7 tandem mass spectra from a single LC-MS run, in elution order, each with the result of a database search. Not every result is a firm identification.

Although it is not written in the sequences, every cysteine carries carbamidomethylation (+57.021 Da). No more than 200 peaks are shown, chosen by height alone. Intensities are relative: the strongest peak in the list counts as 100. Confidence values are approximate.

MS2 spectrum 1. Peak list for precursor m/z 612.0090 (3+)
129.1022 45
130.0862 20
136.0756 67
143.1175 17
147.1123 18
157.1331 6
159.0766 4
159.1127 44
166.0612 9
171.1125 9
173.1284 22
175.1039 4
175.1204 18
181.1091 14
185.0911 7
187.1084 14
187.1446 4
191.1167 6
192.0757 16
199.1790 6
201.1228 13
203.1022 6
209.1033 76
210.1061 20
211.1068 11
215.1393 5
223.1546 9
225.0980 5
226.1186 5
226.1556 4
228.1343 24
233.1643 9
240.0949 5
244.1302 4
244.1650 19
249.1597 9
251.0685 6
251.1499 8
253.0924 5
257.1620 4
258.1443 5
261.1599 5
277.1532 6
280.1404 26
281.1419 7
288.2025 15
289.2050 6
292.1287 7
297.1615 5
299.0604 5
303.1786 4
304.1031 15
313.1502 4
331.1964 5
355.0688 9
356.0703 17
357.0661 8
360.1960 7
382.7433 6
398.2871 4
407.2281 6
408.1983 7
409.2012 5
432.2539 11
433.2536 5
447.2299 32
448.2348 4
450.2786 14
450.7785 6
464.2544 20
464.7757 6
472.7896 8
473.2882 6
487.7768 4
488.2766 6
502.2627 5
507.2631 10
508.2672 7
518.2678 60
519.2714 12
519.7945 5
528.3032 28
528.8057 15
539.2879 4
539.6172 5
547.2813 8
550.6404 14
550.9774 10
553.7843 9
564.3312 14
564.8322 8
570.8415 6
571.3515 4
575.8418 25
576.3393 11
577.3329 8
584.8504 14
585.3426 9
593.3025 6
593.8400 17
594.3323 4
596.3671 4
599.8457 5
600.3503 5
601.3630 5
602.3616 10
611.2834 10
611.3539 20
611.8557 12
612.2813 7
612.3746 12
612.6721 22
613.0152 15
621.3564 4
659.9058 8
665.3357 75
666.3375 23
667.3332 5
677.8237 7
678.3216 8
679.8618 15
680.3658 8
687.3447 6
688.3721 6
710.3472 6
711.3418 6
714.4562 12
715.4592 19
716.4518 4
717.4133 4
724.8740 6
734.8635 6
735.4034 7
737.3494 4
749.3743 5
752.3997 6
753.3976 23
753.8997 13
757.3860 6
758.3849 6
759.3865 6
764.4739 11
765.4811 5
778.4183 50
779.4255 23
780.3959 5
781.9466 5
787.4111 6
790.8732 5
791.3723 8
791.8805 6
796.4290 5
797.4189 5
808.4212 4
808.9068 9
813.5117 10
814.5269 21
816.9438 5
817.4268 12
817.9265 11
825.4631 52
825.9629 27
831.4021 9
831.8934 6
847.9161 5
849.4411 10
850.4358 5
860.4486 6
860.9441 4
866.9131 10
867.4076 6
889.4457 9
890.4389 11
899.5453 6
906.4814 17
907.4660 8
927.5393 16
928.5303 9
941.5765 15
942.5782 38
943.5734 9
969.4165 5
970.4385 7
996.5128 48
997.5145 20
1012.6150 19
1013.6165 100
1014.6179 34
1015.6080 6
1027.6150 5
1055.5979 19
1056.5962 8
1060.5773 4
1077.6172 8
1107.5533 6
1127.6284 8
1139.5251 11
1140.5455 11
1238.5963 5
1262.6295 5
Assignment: IKRPPTAYQLFASANR via the M+1 peak
Confidence: 99%
Alternatives: none close
Fragment assignments: 136.0756 Imm-Y | 175.1204 y1 | 360.1960 y3 | 382.7433 b7²⁺ | 398.2871 b3 | 447.2299 y4 | 448.2348 y4+i | 518.2678 y5 | 519.2714 y5+i | 519.7945 b9-NH3²⁺ | 528.3032 b9²⁺ | 528.8057 b9²⁺+i | 575.8418 b10-H2O²⁺ | 576.3393 b10-H2O²⁺+i | 584.8504 b10²⁺ | 665.3357 y6 | 666.3375 y6+i | 764.4739 b7 | 765.4811 b7+i | 778.4183 y7 | 779.4255 y7+i | 787.4111 y14-H2O²⁺ | 889.4457 y8-NH3 | 899.5453 a8 | 906.4814 y8 | 927.5393 b8 | 1055.5979 b9 | 1056.5962 b9+i

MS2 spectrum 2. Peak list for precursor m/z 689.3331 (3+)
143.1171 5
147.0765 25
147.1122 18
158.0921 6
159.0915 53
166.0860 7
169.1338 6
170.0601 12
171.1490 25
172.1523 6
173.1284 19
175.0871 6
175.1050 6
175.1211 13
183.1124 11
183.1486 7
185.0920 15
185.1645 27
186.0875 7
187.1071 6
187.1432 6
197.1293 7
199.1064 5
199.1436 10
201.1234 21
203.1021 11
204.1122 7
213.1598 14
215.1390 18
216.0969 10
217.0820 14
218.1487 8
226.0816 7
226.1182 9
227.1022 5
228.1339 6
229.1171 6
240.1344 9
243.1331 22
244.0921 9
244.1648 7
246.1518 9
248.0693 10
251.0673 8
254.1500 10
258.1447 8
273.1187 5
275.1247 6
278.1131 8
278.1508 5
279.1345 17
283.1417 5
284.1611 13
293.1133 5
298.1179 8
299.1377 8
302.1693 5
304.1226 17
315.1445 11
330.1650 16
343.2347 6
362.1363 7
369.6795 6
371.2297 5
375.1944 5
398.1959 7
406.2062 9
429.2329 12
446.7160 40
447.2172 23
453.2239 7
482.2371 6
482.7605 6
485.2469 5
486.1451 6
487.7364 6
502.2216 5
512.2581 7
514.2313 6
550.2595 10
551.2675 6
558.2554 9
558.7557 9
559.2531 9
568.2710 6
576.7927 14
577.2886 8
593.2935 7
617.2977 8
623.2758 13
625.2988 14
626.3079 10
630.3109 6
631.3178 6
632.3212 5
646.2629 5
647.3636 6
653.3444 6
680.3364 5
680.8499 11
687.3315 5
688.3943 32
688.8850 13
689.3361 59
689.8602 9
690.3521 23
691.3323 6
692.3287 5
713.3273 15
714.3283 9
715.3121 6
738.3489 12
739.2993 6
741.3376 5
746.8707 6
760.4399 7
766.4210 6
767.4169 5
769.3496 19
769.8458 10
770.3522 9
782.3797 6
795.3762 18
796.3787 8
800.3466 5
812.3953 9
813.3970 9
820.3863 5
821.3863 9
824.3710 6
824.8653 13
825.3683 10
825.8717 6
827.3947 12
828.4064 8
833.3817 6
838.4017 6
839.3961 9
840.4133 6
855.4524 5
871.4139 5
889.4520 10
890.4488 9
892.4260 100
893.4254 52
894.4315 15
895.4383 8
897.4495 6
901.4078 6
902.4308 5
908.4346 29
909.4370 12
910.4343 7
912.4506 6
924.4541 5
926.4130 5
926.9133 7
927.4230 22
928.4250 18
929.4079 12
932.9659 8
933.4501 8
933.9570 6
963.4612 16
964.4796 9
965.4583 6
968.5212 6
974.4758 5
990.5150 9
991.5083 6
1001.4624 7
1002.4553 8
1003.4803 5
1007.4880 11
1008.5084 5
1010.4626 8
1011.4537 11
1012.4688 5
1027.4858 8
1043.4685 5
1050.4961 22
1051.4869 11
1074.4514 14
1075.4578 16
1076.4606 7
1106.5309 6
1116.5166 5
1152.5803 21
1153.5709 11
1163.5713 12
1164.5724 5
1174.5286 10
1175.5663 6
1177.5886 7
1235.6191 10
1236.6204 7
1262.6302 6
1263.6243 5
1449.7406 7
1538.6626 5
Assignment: VLWQGSDDLSAPGPEHEAR via the M+2 peak
Confidence: 95%
Alternatives: none close
Protein: Phosphodiesterase delta-like protein (PMEA_00015925, A0AAU9X405)
Fragment assignments: 158.0921 y1-NH3 | 159.0915 Imm-W | 175.1211 y1 | 185.1645 a2 | 213.1598 b2 | 226.1182 int. APG | 246.1518 y2 | 273.1187 int. QGS | 369.6795 y6²⁺ | 375.1944 y3 | 398.1959 y7²⁺ | 446.7160 y8²⁺ | 447.2172 y8²⁺+i | 482.2371 y9²⁺ | 485.2469 int. LWQG | 512.2581 y4 | 653.3444 b6-H2O | 738.3489 y6 | 769.3496 y15²⁺ | 769.8458 y15²⁺+i | 770.3522 y15²⁺+2i | 795.3762 y7 | 796.3787 y7+i | 824.3710 y16-H2O²⁺ | 824.8653 y16-NH3²⁺ | 825.3683 y16-NH3²⁺+i | 825.8717 y16-NH3²⁺+2i | 833.3817 y16²⁺ | 892.4260 y8 | 893.4254 y8+i | 894.4315 y8+2i | 895.4383 y8+3i | 901.4078 b8 | 926.4130 y17²⁺ | 926.9133 y17²⁺+i | 927.4230 y17²⁺+2i | 963.4612 y9 | 1050.4961 y10 | 1163.5713 y11 | 1164.5724 y11+i

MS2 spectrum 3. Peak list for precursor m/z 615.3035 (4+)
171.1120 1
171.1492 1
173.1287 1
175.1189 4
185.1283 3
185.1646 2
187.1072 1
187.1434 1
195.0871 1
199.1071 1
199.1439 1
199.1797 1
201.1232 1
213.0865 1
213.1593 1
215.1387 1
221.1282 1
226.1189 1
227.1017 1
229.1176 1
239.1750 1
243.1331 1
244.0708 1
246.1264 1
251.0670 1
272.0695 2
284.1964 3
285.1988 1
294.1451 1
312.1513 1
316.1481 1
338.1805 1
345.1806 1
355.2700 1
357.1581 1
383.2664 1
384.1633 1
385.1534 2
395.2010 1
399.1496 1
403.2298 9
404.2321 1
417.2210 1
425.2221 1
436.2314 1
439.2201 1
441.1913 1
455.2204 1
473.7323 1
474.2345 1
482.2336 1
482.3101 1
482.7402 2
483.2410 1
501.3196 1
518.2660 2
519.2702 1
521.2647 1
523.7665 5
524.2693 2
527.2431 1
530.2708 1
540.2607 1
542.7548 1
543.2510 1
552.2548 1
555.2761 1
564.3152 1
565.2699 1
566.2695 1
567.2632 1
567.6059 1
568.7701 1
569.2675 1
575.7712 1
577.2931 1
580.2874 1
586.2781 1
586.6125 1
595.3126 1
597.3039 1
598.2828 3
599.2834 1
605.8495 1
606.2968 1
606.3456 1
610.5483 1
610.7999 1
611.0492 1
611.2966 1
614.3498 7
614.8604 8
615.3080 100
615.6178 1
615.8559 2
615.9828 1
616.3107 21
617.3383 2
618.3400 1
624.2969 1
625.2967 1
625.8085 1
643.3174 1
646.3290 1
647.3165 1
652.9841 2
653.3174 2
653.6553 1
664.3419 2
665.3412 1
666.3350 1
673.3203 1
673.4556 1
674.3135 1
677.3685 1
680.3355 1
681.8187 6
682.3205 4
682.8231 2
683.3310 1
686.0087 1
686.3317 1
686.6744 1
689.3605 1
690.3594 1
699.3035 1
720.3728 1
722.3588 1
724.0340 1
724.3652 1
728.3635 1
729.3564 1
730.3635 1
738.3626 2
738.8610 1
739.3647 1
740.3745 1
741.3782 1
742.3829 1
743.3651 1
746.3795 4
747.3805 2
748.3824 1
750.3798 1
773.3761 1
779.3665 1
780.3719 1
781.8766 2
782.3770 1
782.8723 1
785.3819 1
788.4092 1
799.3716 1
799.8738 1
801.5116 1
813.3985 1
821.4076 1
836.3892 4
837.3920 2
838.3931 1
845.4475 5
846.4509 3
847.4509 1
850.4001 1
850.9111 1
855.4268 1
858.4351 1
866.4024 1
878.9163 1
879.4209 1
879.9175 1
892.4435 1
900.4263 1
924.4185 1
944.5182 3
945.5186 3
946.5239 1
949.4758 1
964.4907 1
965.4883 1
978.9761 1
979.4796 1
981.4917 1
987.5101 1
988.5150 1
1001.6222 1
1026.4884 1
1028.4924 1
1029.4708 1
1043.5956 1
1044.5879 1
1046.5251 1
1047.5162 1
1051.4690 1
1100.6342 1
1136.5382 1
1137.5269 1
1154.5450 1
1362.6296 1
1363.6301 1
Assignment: QCLVSLGHSLPEGDKGDVEFNR via the M+1 peak
Confidence: 95%
Alternatives: none close
Fragment assignments: 175.1189 y1 | 272.0695 b2-NH3 | 338.1805 int. HSL | 385.1534 b3-NH3 | 395.2010 int. SLGH | 399.1496 int. PEGD | 436.2314 y3 | 439.2201 b8-H2O²⁺ | 482.7402 y8²⁺ | 483.2410 y8²⁺+i | 527.2431 int. PEGDK | 540.2607 y9²⁺ | 565.2699 y4 | 566.2695 y4+i | 568.7701 y10²⁺ | 569.2675 y10²⁺+i | 586.2781 y16³⁺ | 586.6125 y16³⁺+i | 610.5483 p-H2O⁴⁺ | 610.7999 p-NH3⁴⁺ | 611.0492 p-NH3⁴⁺+i | 611.2966 p-NH3⁴⁺+2i | 646.3290 y5-H2O | 647.3165 y5-NH3 | 652.9841 y18³⁺ | 653.3174 y18³⁺+i | 653.6553 y18³⁺+2i | 664.3419 y5 | 665.3412 y5+i | 681.8187 y12²⁺ | 682.3205 y12²⁺+i | 682.8231 y12²⁺+2i | 683.3310 y12²⁺+3i | 686.0087 y19³⁺ | 729.3564 y13-H2O²⁺ | 738.3626 y13²⁺ | 738.8610 y13²⁺+i | 739.3647 y13²⁺+2i | 740.3745 b7-H2O | 741.3782 b7-H2O+i | 742.3829 b7-H2O+2i | 779.3665 y6 | 780.3719 y6+i | 781.8766 y14²⁺ | 782.3770 y14²⁺+i | 782.8723 y14²⁺+2i | 836.3892 y7 | 837.3920 y7+i | 838.3931 y7+2i | 850.4001 y15²⁺ | 878.9163 y16²⁺ | 879.4209 y16²⁺+i | 879.9175 y16²⁺+2i | 964.4907 y8 | 965.4883 y8+i | 978.9761 y18²⁺ | 979.4796 y18²⁺+i | 1136.5382 y10 | 1362.6296 y12 | 1363.6301 y12+i

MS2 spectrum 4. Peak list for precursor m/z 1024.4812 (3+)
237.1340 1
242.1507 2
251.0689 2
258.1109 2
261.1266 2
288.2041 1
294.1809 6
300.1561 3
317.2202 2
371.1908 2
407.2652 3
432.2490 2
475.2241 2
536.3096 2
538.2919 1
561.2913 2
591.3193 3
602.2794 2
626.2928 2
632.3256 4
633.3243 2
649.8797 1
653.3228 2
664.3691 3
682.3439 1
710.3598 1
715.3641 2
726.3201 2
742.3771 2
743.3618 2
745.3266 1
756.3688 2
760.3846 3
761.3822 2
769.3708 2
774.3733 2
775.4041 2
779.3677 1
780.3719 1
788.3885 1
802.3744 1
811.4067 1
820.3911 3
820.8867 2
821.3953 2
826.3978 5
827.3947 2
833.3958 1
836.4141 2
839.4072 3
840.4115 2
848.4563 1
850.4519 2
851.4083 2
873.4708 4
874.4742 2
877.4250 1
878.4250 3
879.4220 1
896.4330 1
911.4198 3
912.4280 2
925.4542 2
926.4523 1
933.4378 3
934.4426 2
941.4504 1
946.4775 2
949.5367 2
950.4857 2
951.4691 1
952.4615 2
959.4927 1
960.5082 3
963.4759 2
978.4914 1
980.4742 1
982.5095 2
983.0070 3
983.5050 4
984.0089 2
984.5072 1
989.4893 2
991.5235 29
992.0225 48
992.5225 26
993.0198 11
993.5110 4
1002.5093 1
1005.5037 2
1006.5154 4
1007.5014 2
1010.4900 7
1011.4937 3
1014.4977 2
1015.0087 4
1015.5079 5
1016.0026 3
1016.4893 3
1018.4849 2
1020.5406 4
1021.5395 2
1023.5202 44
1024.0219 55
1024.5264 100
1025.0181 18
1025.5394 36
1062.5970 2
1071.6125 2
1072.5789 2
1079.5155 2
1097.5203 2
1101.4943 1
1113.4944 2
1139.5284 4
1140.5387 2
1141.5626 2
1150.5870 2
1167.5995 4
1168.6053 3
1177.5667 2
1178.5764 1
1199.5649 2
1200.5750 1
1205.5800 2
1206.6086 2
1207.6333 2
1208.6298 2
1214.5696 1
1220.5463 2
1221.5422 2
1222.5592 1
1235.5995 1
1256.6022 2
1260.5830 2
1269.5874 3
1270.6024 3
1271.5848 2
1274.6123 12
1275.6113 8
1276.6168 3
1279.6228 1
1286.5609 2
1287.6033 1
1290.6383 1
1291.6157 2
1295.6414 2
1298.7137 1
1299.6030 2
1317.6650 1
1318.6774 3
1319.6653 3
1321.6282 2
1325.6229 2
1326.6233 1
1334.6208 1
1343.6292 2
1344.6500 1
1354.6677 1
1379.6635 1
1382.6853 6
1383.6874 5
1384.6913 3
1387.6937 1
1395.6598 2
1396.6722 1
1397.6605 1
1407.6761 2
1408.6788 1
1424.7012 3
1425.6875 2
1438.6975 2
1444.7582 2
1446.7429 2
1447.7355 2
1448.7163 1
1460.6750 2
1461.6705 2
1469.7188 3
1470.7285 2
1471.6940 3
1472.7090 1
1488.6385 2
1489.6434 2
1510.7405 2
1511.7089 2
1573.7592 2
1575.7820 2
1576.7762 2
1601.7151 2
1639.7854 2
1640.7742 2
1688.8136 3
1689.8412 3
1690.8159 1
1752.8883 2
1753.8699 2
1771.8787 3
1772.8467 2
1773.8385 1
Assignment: SVTLHDSGNVEM(ox)SDLSSQFFLQAEDIGK via the M+1 peak
Confidence: 99%
Alternatives: none close
Fragment assignments: 317.2202 y3 | 432.2490 y4 | 538.2919 b5 | 561.2913 y5 | 632.3256 y6 | 633.3243 y6+i | 653.3228 b6 | 742.3771 y7-H2O | 743.3618 y7-NH3 | 760.3846 y7 | 761.3822 y7+i | 779.3677 b8-H2O | 780.3719 b8-H2O+i | 873.4708 y8 | 874.4742 y8+i | 911.4198 b9 | 912.4280 b9+i | 1002.5093 y9-H2O | 1010.4900 b10 | 1011.4937 b10+i | 1018.4849 p-NH3³⁺ | 1020.5406 y9 | 1021.5395 y9+i | 1139.5284 b11 | 1140.5387 b11+i | 1150.5870 y10-NH3 | 1167.5995 y10 | 1168.6053 y10+i | 1286.5609 b12 | 1295.6414 y11 | 1382.6853 y12 | 1383.6874 y12+i | 1384.6913 y12+2i | 1469.7188 y13 | 1470.7285 y13+i | 1488.6385 b14 | 1489.6434 b14+i | 1601.7151 b15

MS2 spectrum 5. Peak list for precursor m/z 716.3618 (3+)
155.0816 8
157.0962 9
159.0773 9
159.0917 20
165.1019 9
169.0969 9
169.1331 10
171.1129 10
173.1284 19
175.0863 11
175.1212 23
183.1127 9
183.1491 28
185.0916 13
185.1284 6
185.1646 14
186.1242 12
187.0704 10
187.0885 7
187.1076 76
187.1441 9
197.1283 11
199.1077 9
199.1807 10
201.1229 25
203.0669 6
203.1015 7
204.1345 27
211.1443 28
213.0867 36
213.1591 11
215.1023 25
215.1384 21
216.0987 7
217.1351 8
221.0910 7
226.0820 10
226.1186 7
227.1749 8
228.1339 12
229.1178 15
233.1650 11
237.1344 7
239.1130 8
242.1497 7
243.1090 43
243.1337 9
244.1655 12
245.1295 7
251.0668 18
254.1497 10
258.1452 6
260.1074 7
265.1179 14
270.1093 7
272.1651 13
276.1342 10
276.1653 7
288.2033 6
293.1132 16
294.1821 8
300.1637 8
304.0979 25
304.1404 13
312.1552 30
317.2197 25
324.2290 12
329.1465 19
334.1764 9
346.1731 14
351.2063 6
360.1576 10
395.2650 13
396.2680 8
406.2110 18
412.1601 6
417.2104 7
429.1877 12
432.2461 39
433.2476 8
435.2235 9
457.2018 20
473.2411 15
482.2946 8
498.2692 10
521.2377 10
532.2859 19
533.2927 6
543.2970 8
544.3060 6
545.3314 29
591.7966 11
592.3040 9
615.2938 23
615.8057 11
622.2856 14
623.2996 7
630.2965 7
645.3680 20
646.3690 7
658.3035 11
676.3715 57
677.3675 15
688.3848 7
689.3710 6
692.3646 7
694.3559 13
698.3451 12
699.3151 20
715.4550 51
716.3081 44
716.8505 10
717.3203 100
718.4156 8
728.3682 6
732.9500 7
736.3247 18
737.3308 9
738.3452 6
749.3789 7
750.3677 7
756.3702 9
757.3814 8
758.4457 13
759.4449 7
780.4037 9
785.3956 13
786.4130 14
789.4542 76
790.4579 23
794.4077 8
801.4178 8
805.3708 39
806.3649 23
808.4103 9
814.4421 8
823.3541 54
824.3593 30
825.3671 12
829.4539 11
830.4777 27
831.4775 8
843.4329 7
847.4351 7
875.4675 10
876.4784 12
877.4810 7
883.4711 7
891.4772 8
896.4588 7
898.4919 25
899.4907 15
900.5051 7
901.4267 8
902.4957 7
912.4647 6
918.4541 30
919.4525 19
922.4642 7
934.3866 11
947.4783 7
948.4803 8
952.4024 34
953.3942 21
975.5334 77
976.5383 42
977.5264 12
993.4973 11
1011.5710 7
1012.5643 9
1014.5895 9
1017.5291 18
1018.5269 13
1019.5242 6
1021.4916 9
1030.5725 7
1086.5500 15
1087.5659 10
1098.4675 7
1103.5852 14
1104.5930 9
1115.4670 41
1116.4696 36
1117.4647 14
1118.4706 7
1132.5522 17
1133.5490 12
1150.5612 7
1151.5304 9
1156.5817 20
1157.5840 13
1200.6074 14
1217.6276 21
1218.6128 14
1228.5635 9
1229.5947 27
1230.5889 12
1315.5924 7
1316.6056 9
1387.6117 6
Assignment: YGITPLLASIYESNTDCVK via the M+3 peak
Confidence: 99%
Alternatives: none close
Fragment assignments: 221.0910 b2 | 334.1764 b3 | 360.1576 y6-NH3²⁺ | 406.2110 y3 | 417.2104 b4-H2O | 435.2235 b4 | 521.2377 y4 | 622.2856 y5 | 645.3680 b6 | 646.3690 b6+i | 658.3035 y11²⁺ | 736.3247 y6 | 737.3308 y6+i | 758.4457 b7 | 759.4449 b7+i | 823.3541 y7 | 824.3593 y7+i | 825.3671 y7+2i | 898.4919 b9-H2O | 899.4907 b9-H2O+i | 934.3866 y8-H2O | 952.4024 y8 | 1115.4670 y9 | 1116.4696 y9+i | 1117.4647 y9+2i | 1118.4706 y9+3i | 1228.5635 y10 | 1315.5924 y11 | 1316.6056 y11+i

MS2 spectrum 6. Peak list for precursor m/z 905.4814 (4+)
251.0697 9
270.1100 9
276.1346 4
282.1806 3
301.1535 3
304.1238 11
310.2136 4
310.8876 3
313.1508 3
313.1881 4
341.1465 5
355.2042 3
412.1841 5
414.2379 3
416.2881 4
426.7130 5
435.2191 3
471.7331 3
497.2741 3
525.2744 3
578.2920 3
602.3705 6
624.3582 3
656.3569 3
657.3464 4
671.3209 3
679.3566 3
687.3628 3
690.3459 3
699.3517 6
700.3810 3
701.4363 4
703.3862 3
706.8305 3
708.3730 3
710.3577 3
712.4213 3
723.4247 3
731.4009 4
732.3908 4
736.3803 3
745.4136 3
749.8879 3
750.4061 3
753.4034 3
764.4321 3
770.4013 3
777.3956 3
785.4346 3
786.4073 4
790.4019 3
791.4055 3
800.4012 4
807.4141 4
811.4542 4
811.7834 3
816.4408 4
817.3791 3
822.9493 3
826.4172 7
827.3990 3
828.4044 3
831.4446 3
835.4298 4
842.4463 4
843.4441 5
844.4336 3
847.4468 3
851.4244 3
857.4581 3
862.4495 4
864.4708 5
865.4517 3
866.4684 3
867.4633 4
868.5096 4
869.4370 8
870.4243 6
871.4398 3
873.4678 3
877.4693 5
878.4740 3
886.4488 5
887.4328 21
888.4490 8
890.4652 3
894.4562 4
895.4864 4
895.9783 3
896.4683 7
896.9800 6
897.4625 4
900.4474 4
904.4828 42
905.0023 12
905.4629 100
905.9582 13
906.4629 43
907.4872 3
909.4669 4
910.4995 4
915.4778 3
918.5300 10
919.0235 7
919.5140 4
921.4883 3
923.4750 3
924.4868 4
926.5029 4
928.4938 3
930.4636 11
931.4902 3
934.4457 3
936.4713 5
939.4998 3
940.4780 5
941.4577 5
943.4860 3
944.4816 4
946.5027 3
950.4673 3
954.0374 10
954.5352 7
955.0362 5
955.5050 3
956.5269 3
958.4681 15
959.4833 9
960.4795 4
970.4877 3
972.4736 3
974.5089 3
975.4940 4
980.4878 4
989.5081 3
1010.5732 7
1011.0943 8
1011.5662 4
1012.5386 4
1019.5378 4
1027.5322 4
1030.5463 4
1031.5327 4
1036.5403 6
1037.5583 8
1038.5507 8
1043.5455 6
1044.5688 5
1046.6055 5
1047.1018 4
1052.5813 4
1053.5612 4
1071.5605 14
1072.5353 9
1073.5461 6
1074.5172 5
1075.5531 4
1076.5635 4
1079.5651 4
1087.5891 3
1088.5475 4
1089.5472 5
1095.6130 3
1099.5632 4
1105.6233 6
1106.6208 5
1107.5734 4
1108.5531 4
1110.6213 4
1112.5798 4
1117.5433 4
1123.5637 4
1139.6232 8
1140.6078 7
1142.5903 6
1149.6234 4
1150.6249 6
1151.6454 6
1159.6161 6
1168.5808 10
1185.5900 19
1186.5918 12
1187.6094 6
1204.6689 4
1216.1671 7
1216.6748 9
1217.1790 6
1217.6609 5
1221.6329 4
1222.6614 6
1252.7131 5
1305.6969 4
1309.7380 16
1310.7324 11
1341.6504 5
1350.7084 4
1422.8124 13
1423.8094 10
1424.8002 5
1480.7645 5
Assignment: LPSGLGCTTALNPDGAALATAQILGLSDHVVWGIVK via the M+3 peak
Confidence: 60%
Alternatives: LPSGLGCTTALN(deam)PDGAALATAQILGLSDHVVWGIVK via the M+2 peak (30%)
Fragment assignments (top candidate): 270.1100 int. PDG | 301.1535 int. TAQ | 313.1881 y8³⁺ | 341.1465 int. PDGA | 355.2042 b4 | 412.1841 int. PDGAA | 414.2379 int. TAQI | 416.2881 y4 | 602.3705 y5 | 701.4363 y6 | 703.3862 y13-NH3²⁺ | 869.4370 b9-H2O | 887.4328 b9 | 910.4995 y27³⁺ | 918.5300 y17²⁺ | 919.0235 y17²⁺+i | 954.0374 y18²⁺ | 954.5352 y18²⁺+i | 955.0362 y18²⁺+2i | 958.4681 b10 | 1010.5732 y19²⁺ | 1052.5813 y9 | 1053.5612 b11-H2O | 1071.5605 b11 | 1139.6232 y10 | 1168.5808 b12-NH3 | 1185.5900 b12 | 1186.5918 b12+i | 1216.1671 y24²⁺ | 1216.6748 y24²⁺+i | 1217.1790 y24²⁺+2i | 1252.7131 y11 | 1309.7380 y12 | 1310.7324 y12+i | 1422.8124 y13 | 1423.8094 y13+i

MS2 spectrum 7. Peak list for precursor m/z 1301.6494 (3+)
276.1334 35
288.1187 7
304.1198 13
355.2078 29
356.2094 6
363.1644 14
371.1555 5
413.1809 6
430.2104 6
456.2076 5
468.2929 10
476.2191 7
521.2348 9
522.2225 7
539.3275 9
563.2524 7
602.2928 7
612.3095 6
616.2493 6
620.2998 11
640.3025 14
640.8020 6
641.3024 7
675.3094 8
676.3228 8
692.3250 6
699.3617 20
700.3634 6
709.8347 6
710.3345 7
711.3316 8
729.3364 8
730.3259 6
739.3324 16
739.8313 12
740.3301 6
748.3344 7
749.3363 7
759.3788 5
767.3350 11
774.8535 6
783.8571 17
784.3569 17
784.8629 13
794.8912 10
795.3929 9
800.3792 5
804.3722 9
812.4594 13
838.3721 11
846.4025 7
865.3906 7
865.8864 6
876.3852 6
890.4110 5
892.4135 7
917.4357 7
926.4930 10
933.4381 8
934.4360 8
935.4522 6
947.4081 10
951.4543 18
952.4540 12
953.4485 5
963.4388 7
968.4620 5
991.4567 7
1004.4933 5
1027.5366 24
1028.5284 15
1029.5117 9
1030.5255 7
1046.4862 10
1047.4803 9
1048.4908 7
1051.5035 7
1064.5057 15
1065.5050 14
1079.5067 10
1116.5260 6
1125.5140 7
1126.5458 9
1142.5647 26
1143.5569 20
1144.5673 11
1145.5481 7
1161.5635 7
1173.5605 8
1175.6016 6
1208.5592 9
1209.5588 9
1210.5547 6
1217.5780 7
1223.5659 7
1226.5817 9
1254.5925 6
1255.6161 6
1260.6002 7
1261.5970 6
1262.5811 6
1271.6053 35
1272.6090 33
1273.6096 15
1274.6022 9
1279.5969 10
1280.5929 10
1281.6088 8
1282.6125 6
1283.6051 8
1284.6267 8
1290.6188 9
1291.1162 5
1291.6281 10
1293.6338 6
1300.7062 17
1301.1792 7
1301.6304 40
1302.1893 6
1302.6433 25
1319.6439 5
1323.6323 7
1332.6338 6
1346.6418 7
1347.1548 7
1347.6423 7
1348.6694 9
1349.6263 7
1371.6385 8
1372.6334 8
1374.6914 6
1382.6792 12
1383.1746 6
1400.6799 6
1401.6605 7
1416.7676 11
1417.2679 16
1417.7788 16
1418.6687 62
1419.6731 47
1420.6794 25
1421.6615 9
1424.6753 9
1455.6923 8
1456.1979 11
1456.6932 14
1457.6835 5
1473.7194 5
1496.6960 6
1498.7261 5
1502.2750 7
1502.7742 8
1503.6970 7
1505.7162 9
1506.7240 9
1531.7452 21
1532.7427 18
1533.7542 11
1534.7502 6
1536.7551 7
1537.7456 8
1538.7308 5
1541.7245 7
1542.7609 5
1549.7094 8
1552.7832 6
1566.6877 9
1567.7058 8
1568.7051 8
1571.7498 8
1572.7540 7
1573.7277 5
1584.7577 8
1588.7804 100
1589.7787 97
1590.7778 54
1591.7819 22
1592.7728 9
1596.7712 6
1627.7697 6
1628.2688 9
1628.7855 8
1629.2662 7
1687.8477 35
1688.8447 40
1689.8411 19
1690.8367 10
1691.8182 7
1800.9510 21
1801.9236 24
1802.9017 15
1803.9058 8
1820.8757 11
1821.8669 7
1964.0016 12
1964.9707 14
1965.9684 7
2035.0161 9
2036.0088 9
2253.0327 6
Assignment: FQSSAVM(ox)ALQEASEAYLVGLFEDTNLCAIHAKRSK via the M+2 peak
Confidence: 85%
Alternatives: anything else (15%)
Protein: H15 domain-containing protein (PMEA_00006910, A0AAU9WJM5)
Fragment assignments: 276.1334 b2 | 355.2078 y6-NH3²⁺ | 363.1644 b3 | 521.2348 b5 | 602.2928 b6-H2O | 620.2998 b6 | 767.3350 b7 | 838.3721 b8 | 933.4381 b9-H2O | 934.4360 b9-NH3 | 951.4543 b9 | 952.4540 b9+i | 1079.5067 b10 | 1208.5592 b11 | 1209.5588 b11+i | 1210.5547 b11+2i | 1262.5811 b12-NH3 | 1279.5969 b12 | 1280.5929 b12+i | 1566.6877 b15

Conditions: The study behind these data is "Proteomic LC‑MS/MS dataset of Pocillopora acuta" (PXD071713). The biological material was derived from Pocillopora acuta. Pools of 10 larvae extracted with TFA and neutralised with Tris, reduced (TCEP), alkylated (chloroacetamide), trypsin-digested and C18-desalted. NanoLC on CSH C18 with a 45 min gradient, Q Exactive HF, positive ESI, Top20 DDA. Experimental condition: material: whole larvae (pool of 10); time: stage 4 settler. Enzyme used for proteolysis: trypsin. These are HCD spectra acquired on Q Exactive HF.